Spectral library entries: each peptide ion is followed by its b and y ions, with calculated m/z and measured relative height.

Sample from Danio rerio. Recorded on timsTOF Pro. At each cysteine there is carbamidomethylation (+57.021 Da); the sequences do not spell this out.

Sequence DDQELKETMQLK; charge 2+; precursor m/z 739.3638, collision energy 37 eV
231.061 17 b2
260.197 58 y2
359.120 100 b3
388.255 52 y3
488.162 33 b4
519.296 66 y4
601.246 55 b5
620.344 52 y5
729.341 23 b6
749.386 25 y6
858.384 10 b7
877.481 41 y7
959.432 42 b8
990.565 8 y8
1090.472 17 b9
1119.608 58 y9
1247.666 35 y10
1331.615 9 b11

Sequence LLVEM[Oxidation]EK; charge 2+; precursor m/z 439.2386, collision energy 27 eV
227.175 7 b2
276.155 6 y2
326.244 16 b3
423.191 20 y3
552.233 36 y4
651.302 100 y5
731.364 8 b6
764.386 28 y6

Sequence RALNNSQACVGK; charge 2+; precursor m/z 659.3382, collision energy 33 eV
204.134 12 y2
228.146 64 b2
303.203 100 y3
341.230 64 b3
455.272 59 b4
463.233 58 y4
534.270 83 y5
569.315 96 b5
656.347 34 b6
662.329 30 y6
749.361 46 y7
784.406 73 b7
855.443 60 b8
863.404 24 y8
977.447 32 y9
1015.474 81 b9
1114.542 24 b10
1171.564 29 b11

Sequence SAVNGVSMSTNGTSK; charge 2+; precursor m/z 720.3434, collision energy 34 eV
258.145 26 b3
335.193 15 y3
372.188 30 b4
429.209 45 b5
506.257 29 y5
528.278 57 b6
607.305 50 y6
615.310 26 b7
694.337 100 y7
825.377 38 y8
912.409 52 y9
1048.473 13 b11
1068.499 50 y11
1182.542 55 y12

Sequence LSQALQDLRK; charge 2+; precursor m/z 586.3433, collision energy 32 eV
303.214 9 y2
329.182 14 b3
400.219 38 b4
416.298 90 y3
513.303 18 b5
531.325 40 y4
641.362 12 b6
659.383 100 y5
756.389 12 b7
772.468 48 y6
843.505 65 y7
869.473 2 b8
971.563 11 y8
1025.574 5 b9
1058.595 15 y9

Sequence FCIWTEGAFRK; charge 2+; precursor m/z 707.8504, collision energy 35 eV
303.214 36 y2
308.106 66 b2
421.190 47 b3
450.282 100 y3
521.319 23 y4
578.341 44 y5
607.270 45 b4
707.383 85 y6
708.317 34 b5
808.431 98 y7
837.360 22 b6
965.419 31 b8
994.510 69 y8
1107.595 98 y9
1112.487 78 b9
1267.625 41 y10

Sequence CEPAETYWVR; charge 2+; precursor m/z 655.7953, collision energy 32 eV
274.187 32 y2
290.081 24 b2
387.133 22 b3
458.170 32 b4
460.267 15 y3
587.213 6 b5
623.330 85 y4
724.378 83 y5
851.324 16 b7
853.420 34 y6
924.457 33 y7
1021.510 100 y8
1150.553 8 y9

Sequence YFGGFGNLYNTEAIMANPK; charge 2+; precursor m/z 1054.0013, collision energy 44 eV
244.166 64 y2
311.139 82 b2
358.208 46 y3
368.160 68 b3
425.182 98 b4
429.246 16 y4
560.286 98 y5
629.272 39 b6
673.370 62 y6
743.315 80 b7
744.407 61 y7
856.399 100 b8
873.450 84 y8
974.498 57 y9
1019.462 16 b9
1088.541 16 y10

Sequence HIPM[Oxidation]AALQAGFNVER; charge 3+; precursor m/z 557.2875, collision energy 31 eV
202.119 32 y3^2
248.123 49 b4^2
251.150 27 b2
259.140 27 y4^2
283.641 20 b5^2
304.162 10 y2
319.160 100 b6^2
361.185 12 y6^2
403.230 73 y3
475.250 51 b9^2
495.238 40 b4
517.273 33 y4
517.275 25 y9^2
566.276 46 b5
637.313 39 b6
664.341 11 y5
721.363 54 y6
750.397 61 b7
792.400 59 y7
878.455 46 b8
920.458 52 y8
1033.542 31 y9

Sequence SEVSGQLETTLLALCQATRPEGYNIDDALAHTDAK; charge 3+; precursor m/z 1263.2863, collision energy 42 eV
316.150 36 b3
403.182 65 b4
460.204 14 b5
571.283 52 y5
588.262 32 b6
701.346 14 b7
826.442 30 y8
830.389 13 b8
931.437 38 b9
941.469 45 y9
943.456 47 y17^2
993.979 61 y18^2
1029.498 58 y19^2
1093.527 61 y20^2
1173.543 70 y21^2
1230.085 73 y22^2
1258.652 35 b12
1265.603 100 y23^2
1322.145 58 y24^2
1602.804 31 b15
1609.288 42 b30^2

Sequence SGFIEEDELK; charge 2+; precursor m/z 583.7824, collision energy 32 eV
260.197 14 y2
292.129 19 b3
389.239 14 y3
405.213 14 b4
504.266 35 y4
534.256 13 b5
633.309 32 y5
663.298 7 b6
762.352 100 y6
778.325 9 b7
875.436 52 y7
1020.452 7 b9
1022.504 12 y8
1079.526 3 y9

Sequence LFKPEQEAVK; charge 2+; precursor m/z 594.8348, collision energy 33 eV
261.160 9 b2
317.218 32 y3
389.255 10 b3
446.261 73 y4
486.307 21 b4
574.320 36 y5
615.350 10 b5
703.362 31 y6
743.409 33 b6
800.415 100 y7
872.451 28 b7
928.510 31 y8
943.488 16 b8
1042.557 14 b9
1075.578 9 y9

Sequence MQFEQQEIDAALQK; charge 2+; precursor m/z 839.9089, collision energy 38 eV
260.106 78 b2
275.171 11 y2
388.255 89 y3
407.175 100 b3
459.293 22 y4
530.330 88 y5
536.217 99 b4
645.357 42 y6
664.276 19 b5
758.441 71 y7
792.334 29 b6
887.483 30 y8
921.377 35 b7
1015.542 21 y9
1034.461 36 b8
1143.600 38 y10
1149.488 12 b9
1220.525 28 b10
1272.643 9 y11
1291.562 22 b11
1419.711 8 y12
1532.705 8 b13